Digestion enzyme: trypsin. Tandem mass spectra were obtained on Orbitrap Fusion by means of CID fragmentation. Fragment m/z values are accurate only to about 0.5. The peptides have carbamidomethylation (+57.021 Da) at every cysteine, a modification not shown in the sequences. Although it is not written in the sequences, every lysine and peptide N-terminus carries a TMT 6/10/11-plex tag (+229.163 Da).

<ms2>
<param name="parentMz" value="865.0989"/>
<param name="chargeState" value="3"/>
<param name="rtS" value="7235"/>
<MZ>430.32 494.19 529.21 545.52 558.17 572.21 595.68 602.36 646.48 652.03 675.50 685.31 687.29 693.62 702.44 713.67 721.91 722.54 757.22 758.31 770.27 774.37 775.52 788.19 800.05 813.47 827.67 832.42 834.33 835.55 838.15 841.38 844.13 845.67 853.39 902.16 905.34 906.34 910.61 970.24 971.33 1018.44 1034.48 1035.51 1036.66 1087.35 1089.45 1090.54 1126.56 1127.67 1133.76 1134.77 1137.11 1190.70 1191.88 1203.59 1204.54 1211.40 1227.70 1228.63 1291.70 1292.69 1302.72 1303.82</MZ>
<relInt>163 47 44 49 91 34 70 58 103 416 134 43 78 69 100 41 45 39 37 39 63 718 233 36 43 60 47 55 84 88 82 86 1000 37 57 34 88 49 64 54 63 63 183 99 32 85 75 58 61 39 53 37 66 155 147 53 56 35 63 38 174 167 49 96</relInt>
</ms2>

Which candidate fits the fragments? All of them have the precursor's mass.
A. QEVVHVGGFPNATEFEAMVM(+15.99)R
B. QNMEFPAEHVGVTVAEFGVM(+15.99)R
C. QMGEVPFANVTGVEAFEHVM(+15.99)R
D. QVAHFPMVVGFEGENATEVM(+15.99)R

C
Matched fragment ions of the b and y series: 3 for A, 3 for B, 19 for C and 3 for D.

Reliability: 99%
Identified fragments: b3-NH3 529.21, y4 558.17, y10++ 595.68, y11++ 646.48, b10++ 652.03, b4 675.50, y5 687.29, b11++ or y19+++ 702.44, b5 774.37, b5 M+1 775.52, y6 834.33, y7 905.34, y7 M+1 906.34, y16++ 910.61, y8 1034.48, y8 M+1 1035.51, b18++ 1087.35, b8 1089.45, b8 M+1 1090.54, y10 1190.70, y10 M+1 1191.88, b9 1203.59, y11 1291.70, y11 M+1 1292.69, b10 1302.72